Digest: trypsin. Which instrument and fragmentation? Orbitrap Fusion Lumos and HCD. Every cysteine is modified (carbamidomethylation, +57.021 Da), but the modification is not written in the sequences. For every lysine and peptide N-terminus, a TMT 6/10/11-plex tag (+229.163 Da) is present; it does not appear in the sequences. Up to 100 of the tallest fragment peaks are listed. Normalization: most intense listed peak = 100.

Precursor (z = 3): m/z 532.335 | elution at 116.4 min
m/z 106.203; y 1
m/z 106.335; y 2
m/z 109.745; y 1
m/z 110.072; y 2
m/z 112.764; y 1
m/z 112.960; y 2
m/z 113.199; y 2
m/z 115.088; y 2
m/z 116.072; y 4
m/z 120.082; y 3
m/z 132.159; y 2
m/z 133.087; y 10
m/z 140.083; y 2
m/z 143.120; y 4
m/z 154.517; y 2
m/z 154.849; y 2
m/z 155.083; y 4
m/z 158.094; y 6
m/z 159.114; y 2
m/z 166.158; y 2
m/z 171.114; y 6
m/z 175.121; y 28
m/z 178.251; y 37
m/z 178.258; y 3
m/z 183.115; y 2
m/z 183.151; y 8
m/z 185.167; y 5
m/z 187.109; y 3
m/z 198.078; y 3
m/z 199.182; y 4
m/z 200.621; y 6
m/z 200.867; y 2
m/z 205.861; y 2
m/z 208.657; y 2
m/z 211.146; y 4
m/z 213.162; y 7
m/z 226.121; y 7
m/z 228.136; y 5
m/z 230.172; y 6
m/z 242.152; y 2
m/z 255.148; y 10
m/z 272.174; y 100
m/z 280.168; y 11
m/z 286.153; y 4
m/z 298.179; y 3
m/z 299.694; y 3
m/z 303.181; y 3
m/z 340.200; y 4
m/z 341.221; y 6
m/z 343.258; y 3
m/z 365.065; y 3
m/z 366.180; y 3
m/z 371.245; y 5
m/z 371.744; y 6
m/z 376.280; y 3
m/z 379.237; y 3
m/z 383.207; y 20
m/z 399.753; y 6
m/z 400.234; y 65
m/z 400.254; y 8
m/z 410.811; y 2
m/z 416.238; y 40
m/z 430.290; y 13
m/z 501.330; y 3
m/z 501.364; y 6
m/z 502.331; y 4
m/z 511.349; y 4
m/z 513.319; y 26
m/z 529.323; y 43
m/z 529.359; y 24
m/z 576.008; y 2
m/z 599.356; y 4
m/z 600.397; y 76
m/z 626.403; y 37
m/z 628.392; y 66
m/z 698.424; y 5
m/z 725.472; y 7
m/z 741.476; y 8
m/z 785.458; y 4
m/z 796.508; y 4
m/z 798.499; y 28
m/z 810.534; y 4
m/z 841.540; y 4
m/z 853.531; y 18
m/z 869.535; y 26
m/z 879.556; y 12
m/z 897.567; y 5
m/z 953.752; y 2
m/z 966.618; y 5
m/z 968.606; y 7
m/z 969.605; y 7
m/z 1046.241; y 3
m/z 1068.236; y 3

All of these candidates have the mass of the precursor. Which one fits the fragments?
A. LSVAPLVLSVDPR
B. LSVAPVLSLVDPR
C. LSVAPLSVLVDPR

Option C, LSVAPLSVLVDPR.

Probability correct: 99%
Fragment matches: y1-NH3 158.09; y1 175.12; cleaved tag 230.17; y2-NH3 255.15; y2 272.17; PLS-H2O internal 280.17; PLS internal 298.18; b1 343.26; b2 430.29; a3 501.36; b3-H2O 511.35; b3 529.36; y5 599.36; b4 600.40; y6 698.42; y7 785.46; b6 810.53; b7-H2O 879.56; b7 897.57
Probably co-isolated: ADLVIGAVLIPGAR, charge 3, m/z 532.01; its peaks: y3 303.18; y4 400.23; b2 416.24; y5 513.32; b3 529.32; y6 626.40; b4 628.39; y7 725.47; b5 741.48; y8 796.51; b6 798.50; y9 853.53; b7 869.54; y10 966.62; b8 968.61